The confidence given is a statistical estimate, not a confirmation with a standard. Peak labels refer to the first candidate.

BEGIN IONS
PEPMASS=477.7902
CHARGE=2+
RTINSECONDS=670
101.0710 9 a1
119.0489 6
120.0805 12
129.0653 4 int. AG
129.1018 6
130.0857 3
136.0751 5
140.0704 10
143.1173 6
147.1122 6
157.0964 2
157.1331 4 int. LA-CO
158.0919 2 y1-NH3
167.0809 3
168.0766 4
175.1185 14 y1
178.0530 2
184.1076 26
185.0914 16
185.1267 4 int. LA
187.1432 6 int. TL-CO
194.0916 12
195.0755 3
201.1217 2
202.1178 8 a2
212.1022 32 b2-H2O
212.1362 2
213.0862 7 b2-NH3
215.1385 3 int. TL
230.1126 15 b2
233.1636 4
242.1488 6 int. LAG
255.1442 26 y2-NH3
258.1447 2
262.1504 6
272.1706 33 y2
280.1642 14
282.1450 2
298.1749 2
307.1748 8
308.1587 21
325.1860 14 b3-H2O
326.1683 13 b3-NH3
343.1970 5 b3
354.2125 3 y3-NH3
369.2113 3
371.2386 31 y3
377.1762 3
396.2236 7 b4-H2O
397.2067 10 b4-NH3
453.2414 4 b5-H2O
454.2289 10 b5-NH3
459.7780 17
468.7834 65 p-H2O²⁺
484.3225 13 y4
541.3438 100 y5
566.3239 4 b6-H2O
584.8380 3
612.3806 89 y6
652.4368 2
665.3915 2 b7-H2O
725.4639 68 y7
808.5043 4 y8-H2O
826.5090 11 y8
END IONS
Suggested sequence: QTLAGIVPR (99%)
Theoretical neutral mass: 953.5658 Da; Mass error: +0.0 ppm; Protein: Vacuolar proton translocating ATPase 100 kDa subunit (vatM, Q54E04); Organism: Dictyostelium discoideum; Observed mass: 953.566 Da

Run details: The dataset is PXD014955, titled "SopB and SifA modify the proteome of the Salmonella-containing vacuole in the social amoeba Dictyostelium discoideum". Species listed for the study: Dictyostelium discoideum and Salmonella enterica subsp. enterica serovar Typhimurium str. 14028S. Sample details: fraction: gel slice 4. Digestion enzyme: trypsin. Mass spectrometer: Q Exactive. Fragmentation method: HCD.